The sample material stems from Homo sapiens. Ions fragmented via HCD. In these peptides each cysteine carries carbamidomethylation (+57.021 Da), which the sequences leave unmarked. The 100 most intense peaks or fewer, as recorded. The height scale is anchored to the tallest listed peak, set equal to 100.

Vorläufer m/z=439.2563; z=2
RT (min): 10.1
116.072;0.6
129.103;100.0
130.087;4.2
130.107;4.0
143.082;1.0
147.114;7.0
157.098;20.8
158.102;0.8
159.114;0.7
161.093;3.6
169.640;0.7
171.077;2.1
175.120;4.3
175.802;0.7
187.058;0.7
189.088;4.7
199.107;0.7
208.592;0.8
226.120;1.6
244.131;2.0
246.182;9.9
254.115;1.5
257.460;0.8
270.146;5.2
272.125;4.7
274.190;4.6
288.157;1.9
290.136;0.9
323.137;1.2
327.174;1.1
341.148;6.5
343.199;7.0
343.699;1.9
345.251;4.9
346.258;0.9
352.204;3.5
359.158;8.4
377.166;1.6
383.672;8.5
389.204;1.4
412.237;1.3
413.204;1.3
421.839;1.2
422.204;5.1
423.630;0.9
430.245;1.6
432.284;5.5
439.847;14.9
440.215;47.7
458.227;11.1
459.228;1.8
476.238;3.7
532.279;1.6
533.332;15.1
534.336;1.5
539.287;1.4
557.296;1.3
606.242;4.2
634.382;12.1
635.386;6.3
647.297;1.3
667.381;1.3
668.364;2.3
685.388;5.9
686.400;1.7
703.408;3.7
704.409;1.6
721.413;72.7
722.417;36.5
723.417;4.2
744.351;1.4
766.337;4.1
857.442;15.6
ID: GVSTTSVVK
Estimated probability: 0.99
Error: +7.3 ppm; Species: Homo sapiens; Order taken from the database: G1-V2
Peak identities:
ion	m/z
y1	147.114
y2	246.182
y3	345.251
y4	432.284
y5	533.332
y6	634.382
y7	721.413
b2	157.098
b3	244.131
y1-NH3	130.087
y7-H2O	703.408
y7-H2O^2	352.204
b3-H2O	226.120
a2	129.103
internal ST-CO	161.093
internal ST-H2O	171.077
internal ST	189.088
internal VST-H2O	270.146
internal STT-H2O	272.125
internal VST	288.157
internal STT	290.136
internal STTS	377.166
internal VSTT	389.204
a2 13C	130.107
b2 13C	158.102
y3 13C	346.258
y5 13C	534.336
y6 13C	635.386
y7-H2O 13C	704.409
y7 13C	722.417
y7 13C2	723.417